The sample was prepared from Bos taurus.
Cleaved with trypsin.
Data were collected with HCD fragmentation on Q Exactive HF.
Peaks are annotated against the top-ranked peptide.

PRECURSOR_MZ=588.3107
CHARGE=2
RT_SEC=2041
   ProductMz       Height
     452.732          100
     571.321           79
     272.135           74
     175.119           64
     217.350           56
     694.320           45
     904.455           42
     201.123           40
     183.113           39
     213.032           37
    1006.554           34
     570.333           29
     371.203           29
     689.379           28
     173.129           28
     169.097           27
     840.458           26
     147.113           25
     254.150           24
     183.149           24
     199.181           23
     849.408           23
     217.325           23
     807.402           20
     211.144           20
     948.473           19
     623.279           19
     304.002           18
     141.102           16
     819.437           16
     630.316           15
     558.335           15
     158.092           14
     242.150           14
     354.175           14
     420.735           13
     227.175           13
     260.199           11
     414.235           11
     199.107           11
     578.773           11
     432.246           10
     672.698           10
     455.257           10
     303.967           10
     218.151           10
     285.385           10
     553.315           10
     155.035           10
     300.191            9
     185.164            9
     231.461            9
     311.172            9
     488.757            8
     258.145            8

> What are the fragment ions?
m/z 147.113: y1 +K
m/z 218.151: y2 +A
m/z 623.279: y6
m/z 694.320: y7 +A
m/z 807.402: y8 +L
m/z 904.455: y9 +P
m/z 452.732: y9^2
m/z 201.123: b2 +LS
m/z 371.203: y4-H2O
m/z 630.316: y7-CH4SO
m/z 840.458: y9-CH4SO
m/z 420.735: y9-CH4SO^2
m/z 183.113: b2-H2O
m/z 254.150: b3-H2O
m/z 173.129: a2

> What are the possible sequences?
* LSAPLASM[+15.9949]GNAK	almost certain, 99%

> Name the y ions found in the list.
y1, y2, y6, y7, y8 and y9.